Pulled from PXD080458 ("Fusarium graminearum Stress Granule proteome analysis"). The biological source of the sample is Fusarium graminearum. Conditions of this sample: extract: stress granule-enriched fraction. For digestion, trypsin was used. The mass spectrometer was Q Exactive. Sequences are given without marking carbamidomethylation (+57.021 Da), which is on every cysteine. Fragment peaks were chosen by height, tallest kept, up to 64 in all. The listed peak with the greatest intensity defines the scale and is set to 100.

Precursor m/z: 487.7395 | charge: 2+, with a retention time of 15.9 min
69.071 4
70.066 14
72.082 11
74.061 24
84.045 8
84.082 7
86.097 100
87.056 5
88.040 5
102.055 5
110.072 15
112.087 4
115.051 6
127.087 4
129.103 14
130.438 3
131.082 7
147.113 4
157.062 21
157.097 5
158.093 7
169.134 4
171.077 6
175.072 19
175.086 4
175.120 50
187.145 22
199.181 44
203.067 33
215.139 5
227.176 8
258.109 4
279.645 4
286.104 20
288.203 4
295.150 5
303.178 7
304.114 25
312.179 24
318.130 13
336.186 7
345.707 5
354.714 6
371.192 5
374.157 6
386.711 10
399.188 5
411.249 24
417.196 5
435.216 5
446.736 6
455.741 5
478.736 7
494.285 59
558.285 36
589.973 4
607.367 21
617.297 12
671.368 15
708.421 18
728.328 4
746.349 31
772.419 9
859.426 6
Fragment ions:
| m/z | ion |
|---|---|
| 175.120 | y1 +R |
| 312.179 | y2 +H |
| 411.249 | y3 +V |
| 558.285 | y4 +M[Oxidation] |
| 279.645 | y4²⁺ |
| 671.368 | y5 +L |
| 336.186 | y5²⁺ |
| 772.419 | y6 +T |
| 386.711 | y6²⁺ |
| 203.067 | b2 +SD |
| 304.114 | b3 +T |
| 417.196 | b4 +L |
| 158.093 | y1-NH3 |
| 295.150 | y2-NH3 |
| 494.285 | y4-CH4SO |
| 607.367 | y5-CH4SO |
| 708.421 | y6-CH4SO |
| 354.714 | y6-CH4SO²⁺ |
| 435.216 | y7-H2O²⁺ |
| 286.104 | b3-H2O |
| 399.188 | b4-H2O |
| 175.072 | a2 |
| 455.741 | parent-CH4SO²⁺ |
| 478.736 | parent-H2O²⁺ |
| 187.145 | TL-CO internal |
| 215.139 | TL internal |
| 72.082 | imm. V |
| 74.061 | imm. T |
| 86.097 | imm. L/I |
| 88.040 | imm. D |
| 110.072 | imm. H |
| 112.087 | imm. R-NH3 |
Interpretation: SDTLM[Oxidation]VHR
Posterior probability: 99%
Alternative assignments: none
Calculated monoisotopic mass: 973.4651 Da
Precursor mass error: -0.7 ppm
Cleavages seen: 6 of 7
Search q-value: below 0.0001
Protein match: NADH-ubiquinone oxidoreductase 24 kDa subunit, mitochondrial (FUG_LOCUS35063, A0A4U9EL48)
Stretches of unproven order: S1-D2